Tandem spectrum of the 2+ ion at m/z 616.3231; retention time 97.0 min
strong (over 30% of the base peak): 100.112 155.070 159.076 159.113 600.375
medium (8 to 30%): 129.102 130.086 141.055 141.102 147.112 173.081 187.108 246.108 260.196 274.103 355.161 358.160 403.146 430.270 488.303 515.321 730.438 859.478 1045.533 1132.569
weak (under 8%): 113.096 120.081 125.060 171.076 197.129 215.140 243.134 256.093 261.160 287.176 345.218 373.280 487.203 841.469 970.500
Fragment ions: y1+ 147.112; y2+ 260.196; y3+ 373.280; y4+ 488.303; y6+ 730.438; y7+ 859.478; y8+ 1045.533; y9+ 1132.569; b2+ 187.108; y1-H2O+ 129.102; y1-NH3+ 130.086; y7-H2O+ 841.469; b3-H2O+ 355.161; a2+ 159.113; internal IED 358.160; internal SE(cam)E 403.146; internal EIED 487.203
Best candidate: VSE(cam)EIEDIIK (90%)
Mods: carbamidomethylation on E3 | Precursor error: -2.2 ppm | Share of listed intensity explained: 39% | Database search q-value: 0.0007 | Taxon: Homo sapiens | Observed mass: 1230.632 Da | Order taken from the database: I5-E6

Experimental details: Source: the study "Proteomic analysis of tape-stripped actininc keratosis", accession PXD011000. Sample source (organism): Homo sapiens. Tape-stripped stratum corneum; RapiGest extraction with sonication and heating, TCEP reduction, iodoacetamide alkylation, trypsin digestion, Oasis HLB desalting; label-free LC-MS/MS on Q Exactive. Sample conditions: material: tape-stripped skin stratum corneum; clinical group: normal skin. The protease here was trypsin. The mass spectrometer used was Q Exactive, with HCD as the fragmentation method.